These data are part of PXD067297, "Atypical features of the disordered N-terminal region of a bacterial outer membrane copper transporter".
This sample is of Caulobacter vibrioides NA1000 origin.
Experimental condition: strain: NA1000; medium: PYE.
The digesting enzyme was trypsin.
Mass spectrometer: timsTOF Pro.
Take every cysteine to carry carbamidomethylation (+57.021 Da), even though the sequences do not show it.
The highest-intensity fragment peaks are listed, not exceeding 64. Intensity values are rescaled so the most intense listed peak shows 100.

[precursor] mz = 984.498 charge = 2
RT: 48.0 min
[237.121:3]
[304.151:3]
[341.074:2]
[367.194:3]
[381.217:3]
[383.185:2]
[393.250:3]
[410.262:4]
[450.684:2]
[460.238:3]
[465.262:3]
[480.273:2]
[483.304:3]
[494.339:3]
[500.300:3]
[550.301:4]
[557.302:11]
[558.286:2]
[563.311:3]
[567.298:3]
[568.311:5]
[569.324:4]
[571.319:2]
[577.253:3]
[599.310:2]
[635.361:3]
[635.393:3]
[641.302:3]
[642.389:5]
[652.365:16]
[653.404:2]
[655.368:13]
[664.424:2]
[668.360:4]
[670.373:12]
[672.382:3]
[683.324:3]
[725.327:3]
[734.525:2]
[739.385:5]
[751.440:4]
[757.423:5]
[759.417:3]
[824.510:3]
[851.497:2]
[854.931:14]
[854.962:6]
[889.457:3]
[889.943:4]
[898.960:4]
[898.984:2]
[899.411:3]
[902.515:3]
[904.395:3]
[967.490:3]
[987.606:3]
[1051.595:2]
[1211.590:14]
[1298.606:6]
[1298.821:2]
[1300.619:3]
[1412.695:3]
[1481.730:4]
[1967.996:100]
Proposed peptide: ATSPLSLSPDDLDPAAIER
ID confidence: 30%
Also possible: none close
Peaks accounted for: 557.302 -> b6; 641.302 -> y12-NH3++; 652.365 -> b7-H2O; 670.373 -> b7; 739.385 -> b8-H2O; 757.423 -> b8; 854.931 -> y16++; 889.457 -> y17-H2O++; 889.943 -> y17-NH3++; 1211.590 -> y11; 1298.606 -> y12; 1481.730 -> y14-NH3; 1967.996 -> prec